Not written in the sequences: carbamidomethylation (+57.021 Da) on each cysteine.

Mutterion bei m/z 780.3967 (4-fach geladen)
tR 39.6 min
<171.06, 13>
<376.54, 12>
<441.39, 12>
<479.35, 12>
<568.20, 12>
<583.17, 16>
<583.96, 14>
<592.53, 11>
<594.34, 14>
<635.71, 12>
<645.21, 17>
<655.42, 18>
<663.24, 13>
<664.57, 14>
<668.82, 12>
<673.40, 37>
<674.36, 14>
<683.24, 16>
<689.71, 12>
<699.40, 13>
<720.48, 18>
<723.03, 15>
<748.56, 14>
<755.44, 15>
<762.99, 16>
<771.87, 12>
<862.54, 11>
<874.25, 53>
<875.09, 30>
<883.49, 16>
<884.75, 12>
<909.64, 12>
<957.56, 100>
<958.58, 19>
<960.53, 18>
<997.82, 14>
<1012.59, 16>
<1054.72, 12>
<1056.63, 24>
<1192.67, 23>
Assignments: 1192.67 is y11 | 874.25 is y17^2 | 583.17 is y17^3 | 909.64 is y18^2 | 997.82 is y30^3 | 673.40 is b7 | 883.49 is b9 | 720.48 is y7-17 | 655.42 is b7-18 | 1012.59 is b10 or b21^2 | 674.36 is b7 isotope
Assignment: KAAATETPIETSTAPSLEGAPKETSETSVSK 0.60

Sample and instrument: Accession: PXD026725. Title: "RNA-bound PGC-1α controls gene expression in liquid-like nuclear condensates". Sampled organism(s): Mus musculus. Digest: trypsin. Fragment masses are of low resolution, good to about 0.5 m/z.